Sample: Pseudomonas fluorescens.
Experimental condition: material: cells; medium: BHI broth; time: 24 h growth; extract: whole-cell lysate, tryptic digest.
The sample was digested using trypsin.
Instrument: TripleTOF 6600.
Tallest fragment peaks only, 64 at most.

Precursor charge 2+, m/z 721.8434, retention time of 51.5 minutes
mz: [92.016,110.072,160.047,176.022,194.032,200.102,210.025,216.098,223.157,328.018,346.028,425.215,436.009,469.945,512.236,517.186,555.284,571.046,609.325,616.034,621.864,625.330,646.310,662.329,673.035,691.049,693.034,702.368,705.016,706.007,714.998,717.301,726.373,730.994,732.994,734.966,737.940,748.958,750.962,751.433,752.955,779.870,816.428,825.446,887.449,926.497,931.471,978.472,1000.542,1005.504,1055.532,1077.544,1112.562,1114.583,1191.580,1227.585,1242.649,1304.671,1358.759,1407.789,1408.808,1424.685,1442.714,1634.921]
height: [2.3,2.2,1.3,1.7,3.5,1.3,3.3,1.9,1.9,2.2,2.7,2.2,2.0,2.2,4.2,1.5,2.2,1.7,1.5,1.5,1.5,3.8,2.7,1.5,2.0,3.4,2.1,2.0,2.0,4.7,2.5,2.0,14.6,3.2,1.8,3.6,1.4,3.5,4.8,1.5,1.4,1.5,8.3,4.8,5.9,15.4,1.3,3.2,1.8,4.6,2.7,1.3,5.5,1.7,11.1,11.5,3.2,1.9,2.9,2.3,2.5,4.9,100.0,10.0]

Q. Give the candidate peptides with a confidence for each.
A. NTDGETVTLSSYR - confident

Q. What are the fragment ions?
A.
b(2): 216.098
y(3): 425.215
y(4): 512.236
b(5): 517.186
y(5): 625.330
b(7): 717.301
y(6): 726.373
y(7): 825.446
y(8): 926.497
y(9): 1055.532
y(10): 1112.562
y(11): 1227.585

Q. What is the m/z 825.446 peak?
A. The m/z 825.446 peak is y(7), meaning the last 7 residues (VTLSSYR), charge 1+.